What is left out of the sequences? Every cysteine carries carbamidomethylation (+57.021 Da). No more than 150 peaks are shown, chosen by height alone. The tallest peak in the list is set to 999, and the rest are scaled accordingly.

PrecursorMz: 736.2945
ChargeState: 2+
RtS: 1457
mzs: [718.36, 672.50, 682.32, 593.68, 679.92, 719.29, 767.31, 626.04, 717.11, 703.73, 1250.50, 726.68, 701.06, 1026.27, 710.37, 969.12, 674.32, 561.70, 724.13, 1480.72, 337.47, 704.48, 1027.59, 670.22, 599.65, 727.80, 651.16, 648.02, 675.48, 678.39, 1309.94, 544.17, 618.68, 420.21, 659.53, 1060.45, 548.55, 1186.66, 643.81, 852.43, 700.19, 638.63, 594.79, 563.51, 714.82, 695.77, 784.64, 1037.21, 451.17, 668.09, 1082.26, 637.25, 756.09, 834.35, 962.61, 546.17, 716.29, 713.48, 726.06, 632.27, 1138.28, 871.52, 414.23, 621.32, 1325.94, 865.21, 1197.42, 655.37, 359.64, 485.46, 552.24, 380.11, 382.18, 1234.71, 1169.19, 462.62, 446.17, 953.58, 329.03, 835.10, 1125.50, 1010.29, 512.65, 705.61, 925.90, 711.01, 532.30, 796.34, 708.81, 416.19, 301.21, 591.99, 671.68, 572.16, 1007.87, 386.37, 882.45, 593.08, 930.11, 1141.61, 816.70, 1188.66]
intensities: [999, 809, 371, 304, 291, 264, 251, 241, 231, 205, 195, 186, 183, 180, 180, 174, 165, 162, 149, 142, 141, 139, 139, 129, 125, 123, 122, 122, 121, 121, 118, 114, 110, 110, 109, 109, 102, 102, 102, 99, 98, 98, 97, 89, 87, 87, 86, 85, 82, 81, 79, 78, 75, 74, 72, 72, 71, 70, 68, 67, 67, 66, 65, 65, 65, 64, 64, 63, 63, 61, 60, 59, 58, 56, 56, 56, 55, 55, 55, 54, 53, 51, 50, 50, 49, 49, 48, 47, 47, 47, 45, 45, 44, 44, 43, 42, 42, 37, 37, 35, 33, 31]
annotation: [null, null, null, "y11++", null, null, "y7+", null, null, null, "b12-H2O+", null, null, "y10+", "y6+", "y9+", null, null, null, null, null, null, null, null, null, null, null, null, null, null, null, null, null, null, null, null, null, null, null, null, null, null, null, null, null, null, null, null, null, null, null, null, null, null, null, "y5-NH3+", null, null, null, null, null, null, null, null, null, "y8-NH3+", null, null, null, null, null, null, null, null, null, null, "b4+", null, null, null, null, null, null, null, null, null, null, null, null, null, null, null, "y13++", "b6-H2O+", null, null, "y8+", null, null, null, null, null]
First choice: EGVCGSDGM[+15.9949]NMNGK (highly likely); alternatively EGVCGSDGMNM[+15.9949]NGK (less likely)
Theoretical neutral mass: 1470.5537 Da; Intensity explained: 14%; Bond coverage: 7 of 13; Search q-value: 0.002

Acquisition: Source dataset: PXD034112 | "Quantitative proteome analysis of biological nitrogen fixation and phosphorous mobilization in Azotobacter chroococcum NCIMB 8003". Experimental condition: organism: Azotobacter chroococcum; strain: NCIMB 8003; material: cells. The enzyme used for digestion was trypsin. The measurements used Orbitrap Fusion as the mass spectrometer and CID for fragmentation. Low-resolution MS/MS; allow 0.5 m/z on fragment masses.